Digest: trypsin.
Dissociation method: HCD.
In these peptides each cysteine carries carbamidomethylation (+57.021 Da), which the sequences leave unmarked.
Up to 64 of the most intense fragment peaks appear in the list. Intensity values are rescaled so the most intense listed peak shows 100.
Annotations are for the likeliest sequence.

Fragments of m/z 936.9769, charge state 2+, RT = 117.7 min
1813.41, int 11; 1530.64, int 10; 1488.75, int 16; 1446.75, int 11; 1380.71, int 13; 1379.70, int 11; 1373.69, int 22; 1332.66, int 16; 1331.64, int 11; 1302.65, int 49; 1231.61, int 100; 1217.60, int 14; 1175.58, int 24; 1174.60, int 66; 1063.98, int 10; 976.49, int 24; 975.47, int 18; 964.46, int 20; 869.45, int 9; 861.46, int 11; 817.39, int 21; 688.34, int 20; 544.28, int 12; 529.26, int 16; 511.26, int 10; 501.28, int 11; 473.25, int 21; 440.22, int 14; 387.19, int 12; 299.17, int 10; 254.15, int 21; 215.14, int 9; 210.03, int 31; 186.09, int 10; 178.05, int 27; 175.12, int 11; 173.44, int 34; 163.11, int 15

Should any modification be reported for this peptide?
None.

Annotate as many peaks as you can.
1231.61 [y12], 1174.60 [y11], 1302.65 [y13], 1373.69 [y14], 817.39 [y8], 254.15 [b3-H2O], 473.25 [y4], 964.46 [y9], 688.34 [y7], 387.19 [int TGLD], 544.28 [y5], 175.12 [y1], 215.14 [b2]

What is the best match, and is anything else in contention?
ITGLDAAGPLFEGSAPSNR
P(correct): 0.99

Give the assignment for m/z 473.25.
The peak at m/z 473.25 is y4: the last 4 residues (PSNR), charge 1+.